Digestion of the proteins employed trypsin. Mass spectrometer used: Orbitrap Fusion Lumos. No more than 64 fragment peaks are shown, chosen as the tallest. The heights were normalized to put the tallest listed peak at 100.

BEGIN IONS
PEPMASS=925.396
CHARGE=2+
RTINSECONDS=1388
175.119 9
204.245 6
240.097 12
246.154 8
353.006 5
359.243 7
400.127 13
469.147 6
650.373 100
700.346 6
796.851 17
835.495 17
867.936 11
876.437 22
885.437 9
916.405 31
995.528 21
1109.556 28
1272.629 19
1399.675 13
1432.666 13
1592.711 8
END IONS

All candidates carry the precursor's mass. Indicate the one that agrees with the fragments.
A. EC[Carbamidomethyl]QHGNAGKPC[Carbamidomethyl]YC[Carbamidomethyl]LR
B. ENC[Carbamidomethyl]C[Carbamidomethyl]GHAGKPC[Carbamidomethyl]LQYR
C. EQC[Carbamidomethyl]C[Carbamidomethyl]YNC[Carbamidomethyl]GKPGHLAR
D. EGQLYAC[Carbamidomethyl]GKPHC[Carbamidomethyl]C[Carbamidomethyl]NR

Option C: EQC[Carbamidomethyl]C[Carbamidomethyl]YNC[Carbamidomethyl]GKPGHLAR.

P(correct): 99%
Labelled peaks: 175.119 -> y1; 246.154 -> y2; 359.243 -> y3; 650.373 -> y6; 835.495 -> y8; 995.528 -> y9; 1109.556 -> y10; 1272.629 -> y11; 1432.666 -> y12; 1592.711 -> y13; 796.851 -> y13 2+; 240.097 -> b2-H2O; 400.127 -> b3-H2O; 916.405 -> prec-H2O 2+